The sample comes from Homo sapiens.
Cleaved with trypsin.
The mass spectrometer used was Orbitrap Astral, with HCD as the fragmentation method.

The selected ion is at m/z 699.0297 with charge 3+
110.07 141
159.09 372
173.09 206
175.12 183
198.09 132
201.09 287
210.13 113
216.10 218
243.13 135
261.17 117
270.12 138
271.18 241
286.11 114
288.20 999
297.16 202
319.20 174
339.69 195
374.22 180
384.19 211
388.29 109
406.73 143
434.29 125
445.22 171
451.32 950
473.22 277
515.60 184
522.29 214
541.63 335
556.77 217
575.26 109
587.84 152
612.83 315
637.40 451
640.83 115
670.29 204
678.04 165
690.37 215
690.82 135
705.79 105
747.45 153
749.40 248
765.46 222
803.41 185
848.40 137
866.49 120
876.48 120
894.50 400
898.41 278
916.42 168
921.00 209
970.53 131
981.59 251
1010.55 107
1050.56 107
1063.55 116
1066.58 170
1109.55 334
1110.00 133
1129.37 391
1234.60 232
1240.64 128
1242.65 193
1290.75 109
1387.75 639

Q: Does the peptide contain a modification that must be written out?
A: Yes. What should be reported: carbamidomethylation on C4 and a TMTpro tag on K15.

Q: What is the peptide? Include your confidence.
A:
1. NTVC[Carbamidomethyl]VNVELTAEQWK[TMTpro], probability 0.99

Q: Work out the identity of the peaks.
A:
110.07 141 ?
159.09 372 imm W
173.09 206 ?
175.12 183 ?
198.09 132 b2-H2O
201.09 287 ?
210.13 113 ?
216.10 218 b2
243.13 135 ?
261.17 117 ?
270.12 138 ?
271.18 241 ?
286.11 114 ?
288.20 999 ?
297.16 202 b3-H2O
319.20 174 y2++
339.69 195 ?
374.22 180 ?
384.19 211 ?
388.29 109 ?
406.73 143 ?
434.29 125 y1-NH3
445.22 171 ?
451.32 950 y1
473.22 277 internal VC[Carbamidomethyl]VN
515.60 184 ?
522.29 214 ?
541.63 335 ?
556.77 217 ?
575.26 109 ?
587.84 152 ?
612.83 315 ?
637.40 451 y2
640.83 115 ?
670.29 204 b6-H2O
678.04 165 ?
690.37 215 ?
690.82 135 ?
705.79 105 ?
747.45 153 y3-H2O
749.40 248 ?
765.46 222 y3
803.41 185 ?
848.40 137 ?
866.49 120 ?
876.48 120 y4-H2O
894.50 400 y4
898.41 278 b8-H2O
916.42 168 b8
921.00 209 ?
970.53 131 ?
981.59 251 ?
1010.55 107 ?
1050.56 107 ?
1063.55 116 ?
1066.58 170 y6
1109.55 334 ?
1110.00 133 ?
1129.37 391 ?
1234.60 232 ?
1240.64 128 ?
1242.65 193 ?
1290.75 109 ?
1387.75 639 ?

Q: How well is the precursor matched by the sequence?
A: The calculated m/z equals 699.0320; accordingly, the error equals -3.2 ppm.

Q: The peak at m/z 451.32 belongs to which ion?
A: m/z 451.32 is y1: the last residue (K), charge 1+.

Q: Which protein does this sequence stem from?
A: Kinesin-1 heavy chain (KIF5B, P33176), residues 327 to 341.